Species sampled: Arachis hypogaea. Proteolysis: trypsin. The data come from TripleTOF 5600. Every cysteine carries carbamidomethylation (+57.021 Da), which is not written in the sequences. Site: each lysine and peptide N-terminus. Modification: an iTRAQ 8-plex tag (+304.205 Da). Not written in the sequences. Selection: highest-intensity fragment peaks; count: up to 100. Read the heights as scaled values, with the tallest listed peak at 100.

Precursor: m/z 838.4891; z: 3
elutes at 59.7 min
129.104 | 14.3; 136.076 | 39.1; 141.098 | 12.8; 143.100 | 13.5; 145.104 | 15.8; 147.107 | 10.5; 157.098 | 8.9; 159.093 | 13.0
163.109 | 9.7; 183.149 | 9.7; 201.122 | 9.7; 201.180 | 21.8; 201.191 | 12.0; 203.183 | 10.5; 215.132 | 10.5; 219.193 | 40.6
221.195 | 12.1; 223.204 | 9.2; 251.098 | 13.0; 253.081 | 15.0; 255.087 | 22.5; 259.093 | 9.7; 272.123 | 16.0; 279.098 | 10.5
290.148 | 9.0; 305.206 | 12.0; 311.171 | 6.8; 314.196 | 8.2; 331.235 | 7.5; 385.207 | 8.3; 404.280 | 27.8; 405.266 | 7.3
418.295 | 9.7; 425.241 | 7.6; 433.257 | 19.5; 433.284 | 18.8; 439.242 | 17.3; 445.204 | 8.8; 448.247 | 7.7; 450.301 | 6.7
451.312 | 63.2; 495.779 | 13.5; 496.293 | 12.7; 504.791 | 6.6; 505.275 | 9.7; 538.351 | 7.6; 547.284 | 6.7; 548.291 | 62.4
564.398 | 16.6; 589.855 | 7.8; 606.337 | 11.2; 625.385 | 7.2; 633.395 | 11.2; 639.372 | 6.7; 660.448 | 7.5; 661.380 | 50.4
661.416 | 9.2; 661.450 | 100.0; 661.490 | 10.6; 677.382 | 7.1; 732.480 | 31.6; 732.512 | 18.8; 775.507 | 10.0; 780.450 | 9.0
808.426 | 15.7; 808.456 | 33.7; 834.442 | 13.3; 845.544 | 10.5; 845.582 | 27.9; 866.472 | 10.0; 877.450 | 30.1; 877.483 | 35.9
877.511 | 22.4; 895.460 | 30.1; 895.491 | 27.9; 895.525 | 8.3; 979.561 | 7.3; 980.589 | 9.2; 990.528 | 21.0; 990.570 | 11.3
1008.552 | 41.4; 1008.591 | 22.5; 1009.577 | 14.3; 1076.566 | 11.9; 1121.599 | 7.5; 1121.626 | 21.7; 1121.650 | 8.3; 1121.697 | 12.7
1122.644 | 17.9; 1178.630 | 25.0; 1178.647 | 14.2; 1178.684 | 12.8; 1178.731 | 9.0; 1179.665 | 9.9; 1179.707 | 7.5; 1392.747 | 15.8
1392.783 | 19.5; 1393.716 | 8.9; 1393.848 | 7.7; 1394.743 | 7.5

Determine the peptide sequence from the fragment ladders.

The precursor is at m/z 838.4891, its charge is 3+, and its neutral mass is 2512.445 Da.

y fragments, read from the C-terminus, starting with one water and one proton (19.018):
y1 451.312: +432.294 = K(+304.21)
y2 564.398: +113.086 = L/I
y3 661.450: +97.052 = P
y4 732.480: +71.030 = A
y5 845.582: +113.102 = L/I
From: last y ion; to: whole peptide (MH+); difference: 1667.87 = an unassigned stretch

The b series goes from the N-terminus, and its starting value is a proton (1.007):
b2 548.291: +547.284 = a gap, perhaps D + Q, or E + N, after taking off the terminal +304.21
b3 661.380: +113.089 = L/I
b4 808.456: +147.076 = F
b5 895.491: +87.035 = S
b7 1121.650: +226.159 = maybe L/I + L/I
b8 1178.684: +57.034 = G
b10 1392.783: +214.099 = a gap, perhaps D + V

Between the cleavages of b 1392.783 and y 845.582, by the precursor mass: 276.10 = a gap, perhaps E + F, or E + M(+15.99)

What the steps support is <gap 547.284>LFS<gap 226.159>G<gap 214.099><gap 276.10>LAPLK; they leave the rest open. L stands for leucine or isoleucine, which have the same mass.

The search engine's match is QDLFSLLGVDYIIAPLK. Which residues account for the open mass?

The gap of 547.284 is (itraq8)-QD, calculated 547.291.
The gap of 226.159 is LL, calculated 226.168.
The gap of 214.099 is VD, calculated 214.095.
The gap of 276.10 is YI, calculated 276.147.
The peptide's calculated mass is 2512.477 Da.

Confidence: 99%
Fragment annotation: immonium Y at 136.076, int(GVD) at 272.123, y3++ at 331.235, int(LGVD) at 385.207, y1 at 451.312, b2 at 548.291, y2 at 564.398, a3 at 633.395, b3 at 661.380, y3 at 661.450, y4 at 732.480, a4 at 780.450, b4 at 808.456, y5 at 845.582, b5-H2O at 877.483, b5 at 895.491, b6-H2O at 990.570, b6 at 1008.552, b7 at 1121.650, b8 at 1178.684, b10 at 1392.783